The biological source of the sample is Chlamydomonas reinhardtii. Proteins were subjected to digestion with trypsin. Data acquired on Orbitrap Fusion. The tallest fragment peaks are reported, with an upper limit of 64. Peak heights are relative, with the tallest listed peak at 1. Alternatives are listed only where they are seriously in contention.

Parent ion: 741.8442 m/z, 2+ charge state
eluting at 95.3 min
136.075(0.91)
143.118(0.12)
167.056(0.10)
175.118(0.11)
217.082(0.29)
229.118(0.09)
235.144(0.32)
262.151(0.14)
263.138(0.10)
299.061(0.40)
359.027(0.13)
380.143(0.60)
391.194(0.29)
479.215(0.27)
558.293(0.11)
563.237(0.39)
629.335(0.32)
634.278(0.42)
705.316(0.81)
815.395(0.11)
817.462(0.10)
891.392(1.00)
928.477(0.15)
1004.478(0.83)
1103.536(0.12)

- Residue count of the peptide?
  Length: 13 residues.

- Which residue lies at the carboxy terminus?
  Residue: arginine (R).

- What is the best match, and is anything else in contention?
  TDYVLWAAGDESR - confident

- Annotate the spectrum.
  136.075 = immonium Y; 175.118 = y1; 217.082 = b2; 235.144 = int YV-CO; 262.151 = y2; 263.138 = int YV; 380.143 = b3; 391.194 = y3; 479.215 = b4; 563.237 = y5; 634.278 = y6; 705.316 = y7; 891.392 = y8; 1004.478 = y9; 1103.536 = y10

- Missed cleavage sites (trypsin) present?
  No missed sites.

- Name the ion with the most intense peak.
  mz=891.392; ion=y8; description=the last 8 residues (WAAGDESR), charge 1+

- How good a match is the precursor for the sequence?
  From the calculated m/z, 741.8466, an error of -3.3 ppm follows.